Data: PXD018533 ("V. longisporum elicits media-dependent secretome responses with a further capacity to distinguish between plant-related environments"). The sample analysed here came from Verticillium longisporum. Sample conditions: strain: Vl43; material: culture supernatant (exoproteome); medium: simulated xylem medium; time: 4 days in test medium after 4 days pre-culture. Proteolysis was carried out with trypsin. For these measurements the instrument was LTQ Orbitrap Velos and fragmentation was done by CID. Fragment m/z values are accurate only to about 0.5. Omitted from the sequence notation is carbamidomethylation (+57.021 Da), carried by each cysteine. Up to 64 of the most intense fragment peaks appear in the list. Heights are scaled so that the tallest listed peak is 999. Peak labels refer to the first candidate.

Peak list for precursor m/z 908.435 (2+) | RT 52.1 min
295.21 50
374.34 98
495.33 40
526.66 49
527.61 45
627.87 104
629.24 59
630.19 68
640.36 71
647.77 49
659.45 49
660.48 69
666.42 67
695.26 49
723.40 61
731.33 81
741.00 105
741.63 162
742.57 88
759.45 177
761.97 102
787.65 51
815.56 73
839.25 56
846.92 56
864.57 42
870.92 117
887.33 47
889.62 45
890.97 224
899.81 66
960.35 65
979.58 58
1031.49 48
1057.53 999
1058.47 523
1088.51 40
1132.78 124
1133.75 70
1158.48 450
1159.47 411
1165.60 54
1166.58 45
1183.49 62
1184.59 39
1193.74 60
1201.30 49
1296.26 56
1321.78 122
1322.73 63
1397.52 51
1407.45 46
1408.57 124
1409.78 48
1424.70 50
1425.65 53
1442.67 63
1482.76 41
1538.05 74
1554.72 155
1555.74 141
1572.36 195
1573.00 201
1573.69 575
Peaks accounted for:
731.33  y6
960.35  y9
1057.53  y10
1158.48  y11
1321.78  y12
1408.57  y13
295.21  b2
495.33  b4
759.45  b6
1573.00  b14
640.36  b5-H2O
1554.72  b14-H2O
630.19  a5
1058.47  y10 M+1
1159.47  y11 M+1
1322.73  y12 M+1
1555.74  b14-H2O M+1
Best hit: FFLSYTPGGDDCLVPK
Conf.: secure, 99%
Other candidates: none found
Molecular formula: C84H122N18O25S; Matched intensity: 49%; Bond coverage: 8 of 15; Measured neutral mass: 1814.855 Da; Stretches of unproven order: G8-D10, D11-V14, P15-K16